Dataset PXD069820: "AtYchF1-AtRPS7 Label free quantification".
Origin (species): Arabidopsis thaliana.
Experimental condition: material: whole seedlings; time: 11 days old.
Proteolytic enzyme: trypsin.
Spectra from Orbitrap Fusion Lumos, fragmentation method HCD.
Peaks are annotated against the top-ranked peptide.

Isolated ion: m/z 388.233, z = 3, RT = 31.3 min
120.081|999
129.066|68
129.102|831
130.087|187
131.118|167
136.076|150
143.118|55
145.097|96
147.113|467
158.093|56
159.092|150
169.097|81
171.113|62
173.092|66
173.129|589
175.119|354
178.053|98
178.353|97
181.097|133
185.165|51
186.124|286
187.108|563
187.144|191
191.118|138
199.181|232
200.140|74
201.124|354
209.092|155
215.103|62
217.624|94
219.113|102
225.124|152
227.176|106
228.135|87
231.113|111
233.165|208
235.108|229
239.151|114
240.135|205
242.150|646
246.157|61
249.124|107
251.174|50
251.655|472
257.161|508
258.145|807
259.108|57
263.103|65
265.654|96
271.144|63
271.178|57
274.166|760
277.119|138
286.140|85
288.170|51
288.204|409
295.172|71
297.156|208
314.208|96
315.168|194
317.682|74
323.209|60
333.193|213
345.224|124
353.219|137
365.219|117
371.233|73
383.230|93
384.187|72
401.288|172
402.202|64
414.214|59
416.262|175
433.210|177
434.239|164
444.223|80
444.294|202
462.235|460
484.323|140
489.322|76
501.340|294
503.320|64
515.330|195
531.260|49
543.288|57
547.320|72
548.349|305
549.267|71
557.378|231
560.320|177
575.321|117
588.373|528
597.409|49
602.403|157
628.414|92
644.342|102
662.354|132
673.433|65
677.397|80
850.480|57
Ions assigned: 147.11 [y1], 501.34 [y4], 251.17 [y4²⁺], 588.37 [y5], 186.12 [b2], 315.17 [b3], 462.24 [b4], 575.32 [b5], 662.35 [b6], 129.10 [y1-H2O], 130.09 [y1-NH3], 257.16 [y2-H2O], 258.15 [y2-NH3], 371.23 [y3-NH3], 169.10 [b2-NH3], 297.16 [b3-H2O], 444.22 [b4-H2O], 644.34 [b6-H2O], 434.24 [a4], 314.21 [int LSI], 120.08 [immonium F]
Sequences that fit:
  GKEFLSIIQK (prob. 99%)
Mods: none
Elemental formula: C54H91N13O15
Calculated monoisotopic mass: 1161.6758 Da
Intensity explained: 35%
Backbone bonds with an ion: 6 of 9
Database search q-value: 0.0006
Measured neutral mass: 1161.677 Da
Probably mixed in: FAIVVAR, 2+, precursor 388.24. Ions: 175.12 [y1], 219.11 [b2], 246.16 [y2], 345.22 [y3], 444.29 [y4], 557.38 [y5], 628.41 [y6]